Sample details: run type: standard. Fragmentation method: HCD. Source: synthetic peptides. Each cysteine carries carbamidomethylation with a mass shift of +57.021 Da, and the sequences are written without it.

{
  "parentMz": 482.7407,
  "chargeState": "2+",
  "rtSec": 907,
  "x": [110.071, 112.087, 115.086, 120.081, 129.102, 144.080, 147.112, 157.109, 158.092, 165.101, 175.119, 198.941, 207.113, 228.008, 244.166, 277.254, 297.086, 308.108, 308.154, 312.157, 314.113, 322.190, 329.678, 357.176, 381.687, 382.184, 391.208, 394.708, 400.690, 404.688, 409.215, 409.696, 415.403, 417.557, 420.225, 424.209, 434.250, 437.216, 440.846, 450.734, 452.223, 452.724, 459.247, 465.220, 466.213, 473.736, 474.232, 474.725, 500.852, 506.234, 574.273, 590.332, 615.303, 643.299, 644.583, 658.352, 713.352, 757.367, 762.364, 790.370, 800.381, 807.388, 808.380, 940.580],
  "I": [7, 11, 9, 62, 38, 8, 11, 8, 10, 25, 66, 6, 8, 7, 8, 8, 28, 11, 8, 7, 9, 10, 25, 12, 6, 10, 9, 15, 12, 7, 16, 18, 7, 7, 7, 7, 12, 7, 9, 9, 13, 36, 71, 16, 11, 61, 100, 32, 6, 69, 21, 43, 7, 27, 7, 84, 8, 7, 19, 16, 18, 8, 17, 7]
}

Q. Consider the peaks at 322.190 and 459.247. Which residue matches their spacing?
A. Between the peaks lies a gap of 137.057, matching histidine (H), for which the residue mass is 137.059.

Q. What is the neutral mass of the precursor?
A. The expression (m/z − 1.00728) × 2 evaluates to 963.467 Da.

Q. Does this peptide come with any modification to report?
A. Modifications to report: none.

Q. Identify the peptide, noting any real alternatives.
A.
1. FSRDHFR [95%]

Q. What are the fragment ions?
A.
175.119  y1
322.190  y2
459.247  y3
574.273  y4
409.215  y6++
391.208  b3
506.234  b4
643.299  b5
790.370  b6
157.109  y1-H2O
158.092  y1-NH3
713.352  y5-NH3
357.176  y5-NH3++
800.381  y6-NH3
400.690  y6-NH3++
207.113  a2
615.303  a5
762.364  a6
473.736  precursor-H2O++
474.232  precursor-NH3++
110.071  immonium H
112.087  immonium R-NH3
120.081  immonium F

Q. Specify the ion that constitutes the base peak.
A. m/z 474.232 is precursor-NH3++: the whole peptide after loss of ammonia.

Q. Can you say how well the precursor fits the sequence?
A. The calculated value is m/z 482.7410, and the resulting error is -0.7 ppm.